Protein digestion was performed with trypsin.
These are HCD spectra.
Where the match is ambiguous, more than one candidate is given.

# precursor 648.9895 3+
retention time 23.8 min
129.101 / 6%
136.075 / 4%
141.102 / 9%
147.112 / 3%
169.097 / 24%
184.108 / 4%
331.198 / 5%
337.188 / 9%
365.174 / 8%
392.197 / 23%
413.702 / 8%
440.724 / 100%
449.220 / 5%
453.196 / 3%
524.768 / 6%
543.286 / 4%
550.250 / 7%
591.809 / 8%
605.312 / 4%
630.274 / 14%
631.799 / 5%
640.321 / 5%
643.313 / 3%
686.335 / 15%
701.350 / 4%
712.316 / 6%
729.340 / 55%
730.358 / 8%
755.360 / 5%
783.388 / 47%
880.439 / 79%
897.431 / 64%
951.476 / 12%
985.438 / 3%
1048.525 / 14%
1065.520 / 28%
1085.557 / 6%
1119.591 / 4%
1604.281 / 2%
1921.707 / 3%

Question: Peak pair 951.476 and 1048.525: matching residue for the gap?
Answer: The gap is 97.049, which matches proline (P), residue mass 97.053.

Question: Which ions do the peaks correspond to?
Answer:
- y1, 147.112
- y3, 331.198
- y6, 686.335
- y7, 783.388
- y7(2+), 392.197
- y8, 880.439
- y8(2+), 440.724
- y9, 951.476
- y10, 1048.525
- y10(2+), 524.768
- b5, 630.274
- b6, 729.340
- b6(2+), 365.174
- b7(2+), 413.702
- b8, 897.431
- b8(2+), 449.220
- b10, 1065.520
- y1-18, 129.101
- b6-17, 712.316
- a6, 701.350
- precursor-17(3+), 643.313
- int. PA-28, 141.102
- int. PA, 169.097
- int. PAPA, 337.188
- int. PPEE, 453.196
- int. PPPEE, 550.250

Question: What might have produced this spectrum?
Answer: KEENEVPAPAPPPEEPSK
How sure: 99%

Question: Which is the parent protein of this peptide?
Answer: Myosin-binding protein C, slow-type (MYBPC1, Q00872), residues 7 to 24.

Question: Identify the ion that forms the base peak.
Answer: The signal at m/z 440.724 is annotated y8(2+): the last 8 residues (PPPEEPSK), charge 2+.